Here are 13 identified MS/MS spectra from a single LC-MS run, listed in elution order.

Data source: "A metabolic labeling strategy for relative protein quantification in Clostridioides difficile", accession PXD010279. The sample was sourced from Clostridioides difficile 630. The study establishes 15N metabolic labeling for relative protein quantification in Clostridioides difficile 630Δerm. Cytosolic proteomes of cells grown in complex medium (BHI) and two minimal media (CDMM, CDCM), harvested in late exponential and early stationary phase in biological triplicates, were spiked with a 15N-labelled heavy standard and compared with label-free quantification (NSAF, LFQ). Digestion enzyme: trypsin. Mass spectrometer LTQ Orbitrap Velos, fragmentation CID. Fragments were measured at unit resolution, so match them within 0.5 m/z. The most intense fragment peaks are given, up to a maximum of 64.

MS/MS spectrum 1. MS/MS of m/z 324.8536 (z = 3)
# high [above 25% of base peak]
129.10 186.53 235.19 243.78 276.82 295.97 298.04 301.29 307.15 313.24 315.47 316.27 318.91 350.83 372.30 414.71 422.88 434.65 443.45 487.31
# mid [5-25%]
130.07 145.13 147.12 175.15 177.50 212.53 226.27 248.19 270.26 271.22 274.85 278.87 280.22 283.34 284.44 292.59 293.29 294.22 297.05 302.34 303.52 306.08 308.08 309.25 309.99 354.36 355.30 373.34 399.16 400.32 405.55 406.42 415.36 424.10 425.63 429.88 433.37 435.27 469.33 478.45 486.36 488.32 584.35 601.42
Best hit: SGKVDNPKK - very high
Calculated monoisotopic mass: 971.5400 Da | Matched intensity: 39% | Bond coverage: 5 of 8 | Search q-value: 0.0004 | Organism: Clostridioides difficile | Order not fixed by the main ion series: V4-D5, N6-K8
Ions assigned: 129.10: y1-H2O | 145.13: b2 | 147.12: y1 | 243.78: y4++ | 295.97: y8+++ | 301.29: y5++ or b6++ | 318.91: prec-H2O+++ | 350.83: y6++ | 372.30: y3 or b4 | 414.71: y7++ | 443.45: y8++ | 486.36: y4 | 487.31: b5 | 488.32: b5 13C | 601.42: y5 or b6

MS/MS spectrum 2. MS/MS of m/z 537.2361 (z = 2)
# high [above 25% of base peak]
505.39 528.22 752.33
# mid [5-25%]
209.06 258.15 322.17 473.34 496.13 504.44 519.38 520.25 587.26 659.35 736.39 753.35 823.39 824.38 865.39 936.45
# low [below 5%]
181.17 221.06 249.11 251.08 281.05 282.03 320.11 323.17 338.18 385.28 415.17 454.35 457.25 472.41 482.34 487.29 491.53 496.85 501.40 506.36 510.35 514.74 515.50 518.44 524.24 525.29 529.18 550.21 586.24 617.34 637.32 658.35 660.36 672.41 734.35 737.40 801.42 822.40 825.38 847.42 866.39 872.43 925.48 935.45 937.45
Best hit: HAEGEIDM[Oxidation]R - very high
Calculated monoisotopic mass: 1072.4608 Da | Matched intensity: 50% | Bond coverage: 5 of 8 | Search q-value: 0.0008 | Organism: Clostridioides difficile | Order not fixed by the main ion series: G4-E5, I6-D7, M8-R9
Ions assigned: 209.06: b2 | 320.11: b3-H2O | 322.17: y2 | 524.24: b5 | 528.22: prec-H2O++ | 736.39: y6 | 737.40: y6 13C | 752.33: b7 | 753.35: b7 13C | 865.39: y7 | 866.39: y7 13C | 936.45: y8 | 937.45: y8 13C

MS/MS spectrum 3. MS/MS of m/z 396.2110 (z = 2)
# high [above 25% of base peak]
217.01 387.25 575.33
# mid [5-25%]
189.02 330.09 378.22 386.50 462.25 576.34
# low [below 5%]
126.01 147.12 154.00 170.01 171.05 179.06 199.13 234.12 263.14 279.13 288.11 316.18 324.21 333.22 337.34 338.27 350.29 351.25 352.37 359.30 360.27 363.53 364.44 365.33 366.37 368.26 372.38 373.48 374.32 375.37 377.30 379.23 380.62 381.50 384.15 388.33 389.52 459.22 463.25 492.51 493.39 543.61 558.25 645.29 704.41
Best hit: SELEVSK - very high
Calculated monoisotopic mass: 790.4072 Da | Matched intensity: 67% | Bond coverage: 4 of 6 | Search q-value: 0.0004 | Order not fixed by the main ion series: S1-E2, S6-K7
Ions assigned: 189.02: a2 | 199.13: b2-H2O | 217.01: b2 | 234.12: y2 | 330.09: b3 | 333.22: y3 | 387.25: prec-H2O++ | 462.25: y4 | 463.25: y4 13C | 575.33: y5 | 576.34: y5 13C

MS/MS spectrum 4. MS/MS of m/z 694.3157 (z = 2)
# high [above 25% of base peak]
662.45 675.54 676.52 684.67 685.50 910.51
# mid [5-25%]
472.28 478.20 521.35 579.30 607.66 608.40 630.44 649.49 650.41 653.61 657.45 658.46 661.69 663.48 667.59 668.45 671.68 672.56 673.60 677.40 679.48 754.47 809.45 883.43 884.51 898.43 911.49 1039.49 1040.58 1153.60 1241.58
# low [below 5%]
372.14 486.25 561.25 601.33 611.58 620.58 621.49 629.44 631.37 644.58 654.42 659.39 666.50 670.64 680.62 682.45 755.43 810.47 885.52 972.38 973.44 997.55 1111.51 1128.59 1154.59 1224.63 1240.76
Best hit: M[Oxidation]SNETNSSNFIK - high
Calculated monoisotopic mass: 1386.6085 Da | Matched intensity: 33% | Bond coverage: 9 of 11 | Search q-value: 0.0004 | Organism: Clostridioides difficile | Order not fixed by the main ion series: N6-S7, N9-F10
Ions assigned: 478.20: b4 | 521.35: y4 | 561.25: b5-H2O | 579.30: b5 | 608.40: y5 | 685.50: prec-H2O++ | 809.45: y7 | 810.47: y7 13C | 910.51: y8 | 911.49: y8 13C | 1039.49: y9 | 1040.58: y9 13C | 1111.51: b10-NH3 | 1128.59: b10 | 1153.60: y10 | 1154.59: y10 13C | 1240.76: y11 | 1241.58: b11

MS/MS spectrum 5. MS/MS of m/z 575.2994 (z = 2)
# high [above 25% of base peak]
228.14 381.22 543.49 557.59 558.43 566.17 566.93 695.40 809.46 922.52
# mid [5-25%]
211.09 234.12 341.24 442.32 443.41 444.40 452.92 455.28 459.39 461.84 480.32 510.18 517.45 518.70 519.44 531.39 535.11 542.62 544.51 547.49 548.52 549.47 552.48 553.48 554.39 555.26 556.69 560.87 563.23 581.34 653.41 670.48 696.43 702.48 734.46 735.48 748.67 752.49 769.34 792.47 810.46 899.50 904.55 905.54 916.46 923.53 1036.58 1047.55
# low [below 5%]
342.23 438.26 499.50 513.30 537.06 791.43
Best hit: LNINNTVM[Oxidation]SK - very high
Calculated monoisotopic mass: 1148.5860 Da | Matched intensity: 58% | Bond coverage: 8 of 9 | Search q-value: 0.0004 | Organism: Clostridioides difficile | Order not fixed by the main ion series: S9-K10
Ions assigned: 211.09: b2-NH3 | 228.14: b2 | 234.12: y2 | 341.24: b3 | 381.22: y3 | 438.26: b4-NH3 | 452.92: y8-H2O++ | 455.28: b4 | 461.84: y8++ | 480.32: y4 | 518.70: y9++ | 566.17: prec-H2O++ | 581.34: y5 | 653.41: b6-NH3 | 670.48: b6 | 695.40: y6 | 696.43: y6 13C | 752.49: b7-NH3 | 769.34: b7 | 791.43: y7-H2O | 792.47: y7-NH3 | 809.46: y7 | 810.46: y7 13C | 899.50: b8-NH3 | 904.55: y8-H2O | 916.46: b8 | 922.52: y8 | 923.53: y8 13C | 1036.58: y9

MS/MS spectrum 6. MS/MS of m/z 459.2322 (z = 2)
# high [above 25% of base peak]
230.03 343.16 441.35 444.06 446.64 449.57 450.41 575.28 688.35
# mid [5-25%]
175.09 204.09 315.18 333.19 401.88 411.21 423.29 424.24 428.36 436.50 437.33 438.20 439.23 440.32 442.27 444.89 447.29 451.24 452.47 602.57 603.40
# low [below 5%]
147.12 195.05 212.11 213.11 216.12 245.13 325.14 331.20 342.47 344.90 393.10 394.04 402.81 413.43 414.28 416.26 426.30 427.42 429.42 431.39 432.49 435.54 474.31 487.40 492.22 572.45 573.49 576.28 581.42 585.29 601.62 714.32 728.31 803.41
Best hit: DNIIEEGK - very high
Calculated monoisotopic mass: 916.4502 Da | Matched intensity: 47% | Bond coverage: 6 of 7 | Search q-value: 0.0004 | Organism: Clostridioides difficile | Order not fixed by the main ion series: I4-E5
Ions assigned: 147.12: y1 | 204.09: y2 | 212.11: b2-H2O | 230.03: b2 | 315.18: a3 or y3-H2O | 325.14: b3-H2O | 333.19: y3 | 343.16: b3 | 401.88: y7++ | 438.20: b4-H2O | 450.41: prec-H2O++ | 575.28: y5 | 576.28: y5 13C | 585.29: b5 | 688.35: y6 | 714.32: b6

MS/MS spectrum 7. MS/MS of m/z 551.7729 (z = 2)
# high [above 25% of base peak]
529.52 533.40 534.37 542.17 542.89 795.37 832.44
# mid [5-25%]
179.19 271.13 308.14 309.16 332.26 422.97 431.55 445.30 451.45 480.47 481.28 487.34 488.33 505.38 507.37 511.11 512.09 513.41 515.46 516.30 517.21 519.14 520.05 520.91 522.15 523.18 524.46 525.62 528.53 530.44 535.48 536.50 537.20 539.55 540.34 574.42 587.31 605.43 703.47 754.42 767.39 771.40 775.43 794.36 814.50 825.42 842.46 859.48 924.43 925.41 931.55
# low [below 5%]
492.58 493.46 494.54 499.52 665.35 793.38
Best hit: NGVEEEIANK - very high
Calculated monoisotopic mass: 1101.5302 Da | Matched intensity: 30% | Bond coverage: 7 of 9 | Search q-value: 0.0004 | Organism: Clostridioides difficile | Order not fixed by the main ion series: N1-G2, N9-K10
Ions assigned: 271.13: b3 | 332.26: y3 | 445.30: y4 | 542.89: prec-H2O++ | 574.42: y5 | 703.47: y6 | 754.42: b7-NH3 | 771.40: b7 | 825.42: b8-NH3 | 832.44: y7 | 842.46: b8 | 931.55: y8

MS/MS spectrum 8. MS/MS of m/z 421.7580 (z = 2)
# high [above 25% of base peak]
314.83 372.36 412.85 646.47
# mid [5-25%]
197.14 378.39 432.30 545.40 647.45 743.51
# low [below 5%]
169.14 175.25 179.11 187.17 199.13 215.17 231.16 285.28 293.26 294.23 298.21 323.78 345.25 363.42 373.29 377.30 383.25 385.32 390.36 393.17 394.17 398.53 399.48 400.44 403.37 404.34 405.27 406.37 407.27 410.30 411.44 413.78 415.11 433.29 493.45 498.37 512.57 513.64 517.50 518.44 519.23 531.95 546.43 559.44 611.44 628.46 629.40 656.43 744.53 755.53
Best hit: VPTISGIR - very high
Calculated monoisotopic mass: 841.5022 Da | Matched intensity: 78% | Bond coverage: 5 of 7 | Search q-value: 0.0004 | Organism: Clostridioides difficile | Order not fixed by the main ion series: G6-R8
Ions assigned: 169.14: a2 | 197.14: b2 | 298.21: b3 | 314.83: y6-H2O++ | 323.78: y6++ | 345.25: y3 | 372.36: y7++ | 411.44: b4 | 412.85: prec-H2O++ | 432.30: y4 | 433.29: y4 13C | 545.40: y5 | 546.43: y5 13C | 628.46: y6-H2O | 646.47: y6 | 647.45: y6 13C | 743.51: y7 | 744.53: y7 13C

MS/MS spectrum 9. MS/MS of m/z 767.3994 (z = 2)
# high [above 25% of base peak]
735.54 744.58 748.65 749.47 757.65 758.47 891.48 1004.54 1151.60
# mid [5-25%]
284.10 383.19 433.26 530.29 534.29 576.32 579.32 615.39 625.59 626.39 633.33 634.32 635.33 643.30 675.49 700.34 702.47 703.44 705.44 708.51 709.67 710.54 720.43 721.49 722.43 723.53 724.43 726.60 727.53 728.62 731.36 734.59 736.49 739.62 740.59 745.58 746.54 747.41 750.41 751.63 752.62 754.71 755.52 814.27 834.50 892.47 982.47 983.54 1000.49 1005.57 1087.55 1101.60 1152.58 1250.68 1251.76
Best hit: SPVVM[Oxidation]LGNSVTSAQK - very high
Calculated monoisotopic mass: 1532.7868 Da | Matched intensity: 37% | Bond coverage: 10 of 14 | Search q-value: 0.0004 | Organism: Clostridioides difficile | Order not fixed by the main ion series: S1-P2, S12-K15
Ions assigned: 284.10: b3 | 383.19: b4 | 433.26: y4 | 530.29: b5 | 534.29: y5 | 576.32: y11++ | 633.33: y6 | 634.32: y6 13C | 643.30: b6 | 675.49: y13++ | 700.34: b7 | 702.47: y7-H2O | 703.44: y7-NH3 | 720.43: y7 | 814.27: b8 | 834.50: y8 | 891.48: y9 | 892.47: y9 13C | 982.47: b10-H2O | 1000.49: b10 | 1004.54: y10 | 1005.57: y10 13C | 1101.60: b11 | 1151.60: y11 | 1152.58: y11 13C | 1250.68: y12 | 1251.76: y12 13C

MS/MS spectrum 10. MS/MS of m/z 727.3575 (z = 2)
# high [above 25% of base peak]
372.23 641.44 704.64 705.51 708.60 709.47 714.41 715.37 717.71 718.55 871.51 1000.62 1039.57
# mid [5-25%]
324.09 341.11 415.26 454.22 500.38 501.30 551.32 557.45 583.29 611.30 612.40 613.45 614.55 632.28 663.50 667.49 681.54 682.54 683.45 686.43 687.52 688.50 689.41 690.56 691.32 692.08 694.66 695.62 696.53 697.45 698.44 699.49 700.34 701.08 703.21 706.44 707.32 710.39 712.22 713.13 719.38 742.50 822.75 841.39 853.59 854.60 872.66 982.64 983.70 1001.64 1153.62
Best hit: [Gln->pyro-Glu]-QNDLEEEIKGPAK - high
Calculated monoisotopic mass: 1452.7096 Da | Matched intensity: 32% | Bond coverage: 7 of 12 | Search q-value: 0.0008 | Organism: Clostridioides difficile | Order not fixed by the main ion series: Q1-D3, G10-K13
Ions assigned: 324.09: b3-NH3 | 341.11: b3 | 372.23: y4 | 454.22: b4 | 500.38: y5 | 501.30: y5 13C | 557.45: y10++ | 583.29: b5 | 613.45: y6 | 614.55: y6 13C | 712.22: b6 | 718.55: prec-H2O++ | 742.50: y7 | 841.39: b7 | 871.51: y8 | 872.66: y8 13C | 1000.62: y9 | 1001.64: y9 13C

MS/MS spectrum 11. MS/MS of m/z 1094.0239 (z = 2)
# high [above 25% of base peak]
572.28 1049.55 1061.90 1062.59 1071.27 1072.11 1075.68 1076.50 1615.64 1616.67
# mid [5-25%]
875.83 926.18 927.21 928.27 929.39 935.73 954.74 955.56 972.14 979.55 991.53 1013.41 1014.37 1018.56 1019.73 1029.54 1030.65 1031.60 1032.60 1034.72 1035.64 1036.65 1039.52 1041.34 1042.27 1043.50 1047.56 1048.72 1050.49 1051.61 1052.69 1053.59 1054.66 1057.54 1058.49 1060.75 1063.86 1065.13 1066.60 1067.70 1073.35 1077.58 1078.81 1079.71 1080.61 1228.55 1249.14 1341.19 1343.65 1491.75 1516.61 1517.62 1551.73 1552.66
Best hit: ATYTM[Oxidation]IFDHYEQVPASVAK - high
Calculated monoisotopic mass: 2186.0354 Da | Matched intensity: 14% | Bond coverage: 5 of 18 | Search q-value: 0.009 | Organism: Clostridioides difficile | Order not fixed by the main ion series: A1-T4, M5-F7, H9-Q12, P14-K19
Ions assigned: 572.28: y6 | 875.83: y15++ | 1228.55: y11 | 1343.65: y12 | 1516.61: b12 | 1517.62: b12 13C | 1615.64: b13 | 1616.67: b13 13C

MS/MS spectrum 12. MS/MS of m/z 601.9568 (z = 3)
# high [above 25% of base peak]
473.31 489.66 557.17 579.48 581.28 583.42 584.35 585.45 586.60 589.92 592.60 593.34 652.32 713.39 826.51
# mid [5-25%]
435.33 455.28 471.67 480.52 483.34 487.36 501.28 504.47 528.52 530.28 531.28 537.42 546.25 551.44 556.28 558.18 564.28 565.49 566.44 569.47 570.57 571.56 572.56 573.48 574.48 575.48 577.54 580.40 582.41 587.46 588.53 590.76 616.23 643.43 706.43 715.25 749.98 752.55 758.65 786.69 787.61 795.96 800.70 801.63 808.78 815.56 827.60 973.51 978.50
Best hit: VNSTVDSQM[Oxidation]LDYFLR - very high
Calculated monoisotopic mass: 1802.8509 Da | Matched intensity: 25% | Bond coverage: 10 of 14 | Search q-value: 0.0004 | Organism: Clostridioides difficile | Order not fixed by the main ion series: V1-N2, T4-V5, D11-Y12, F13-L14
Ions assigned: 435.33: y3 | 473.31: a5 | 487.36: y7++ | 501.28: b5 | 546.25: b10++ | 551.44: y8++ | 616.23: b6 | 652.32: y10++ | 713.39: y5 | 752.55: y12++ | 795.96: y13++ | 815.56: b14++ | 826.51: y6 | 827.60: y6 13C | 973.51: y7 | 978.50: b9

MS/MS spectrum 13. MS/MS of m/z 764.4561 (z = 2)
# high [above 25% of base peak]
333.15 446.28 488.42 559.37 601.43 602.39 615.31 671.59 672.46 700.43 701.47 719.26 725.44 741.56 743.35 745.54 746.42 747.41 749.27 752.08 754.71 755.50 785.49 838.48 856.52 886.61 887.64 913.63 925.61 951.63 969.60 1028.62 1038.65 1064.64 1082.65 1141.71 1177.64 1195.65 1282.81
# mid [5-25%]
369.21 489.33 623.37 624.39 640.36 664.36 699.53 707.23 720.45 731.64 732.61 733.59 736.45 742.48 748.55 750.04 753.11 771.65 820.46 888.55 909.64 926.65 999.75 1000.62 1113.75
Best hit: SLSVLDGAILLISAR - very high
Calculated monoisotopic mass: 1526.9032 Da | Matched intensity: 47% | Bond coverage: 10 of 14 | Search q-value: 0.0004 | Organism: Clostridioides difficile | Order not fixed by the main ion series: S1-L2, S3-V4, G7-A8, A14-R15
Ions assigned: 333.15: y3 | 369.21: b4-H2O | 446.28: y4 | 559.37: y5 | 615.31: b6 | 664.36: y13++ | 672.46: y6 | 725.44: b8-H2O | 743.35: b8 | 785.49: y7 | 838.48: b9-H2O | 856.52: y8 or b9 | 913.63: y9 | 951.63: b10-H2O | 969.60: b10 | 1028.62: y10 | 1064.64: b11-H2O | 1082.65: b11 | 1141.71: y11 | 1195.65: b12 | 1282.81: b13